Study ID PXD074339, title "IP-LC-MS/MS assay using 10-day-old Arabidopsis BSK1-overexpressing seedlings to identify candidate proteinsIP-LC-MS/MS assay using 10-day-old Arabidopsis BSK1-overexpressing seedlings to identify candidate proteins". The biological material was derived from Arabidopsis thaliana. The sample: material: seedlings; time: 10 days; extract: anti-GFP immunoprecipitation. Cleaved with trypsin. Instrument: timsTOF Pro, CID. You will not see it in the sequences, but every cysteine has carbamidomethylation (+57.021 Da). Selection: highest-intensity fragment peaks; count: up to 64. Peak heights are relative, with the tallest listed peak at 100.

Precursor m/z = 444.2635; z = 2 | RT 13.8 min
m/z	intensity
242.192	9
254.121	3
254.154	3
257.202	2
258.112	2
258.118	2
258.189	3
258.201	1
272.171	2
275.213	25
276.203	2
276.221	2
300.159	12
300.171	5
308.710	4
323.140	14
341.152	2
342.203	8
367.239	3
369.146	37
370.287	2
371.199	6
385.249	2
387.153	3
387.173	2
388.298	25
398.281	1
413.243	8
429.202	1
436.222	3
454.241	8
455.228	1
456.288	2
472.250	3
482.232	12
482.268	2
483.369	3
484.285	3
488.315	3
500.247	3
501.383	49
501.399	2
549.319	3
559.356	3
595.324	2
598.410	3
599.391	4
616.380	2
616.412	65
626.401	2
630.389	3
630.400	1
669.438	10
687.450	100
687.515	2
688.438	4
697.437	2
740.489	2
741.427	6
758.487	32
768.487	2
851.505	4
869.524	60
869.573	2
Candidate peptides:
1. EAADLIKK [very strong, 99%]
PTMs: none; Molecular formula: C39H70N10O13; Explained intensity: 70%; Order not fixed by the main ion series: none
Peaks accounted for:
mz,ion
242.192,int IK
257.202,y2-H2O
258.112,int AAD
275.213,y2
300.159,int ADL
308.710,y5^2+
369.146,b4-H2O
370.287,y3-H2O
371.199,int AADL
387.153,b4
388.298,y3
413.243,int ADLI
472.250,a5
482.232,b5-H2O
483.369,y4-H2O
500.247,b5
501.383,y4
599.391,y5-NH3
616.412,y5
669.438,y6-H2O
687.450,y6
741.427,b7
758.487,y7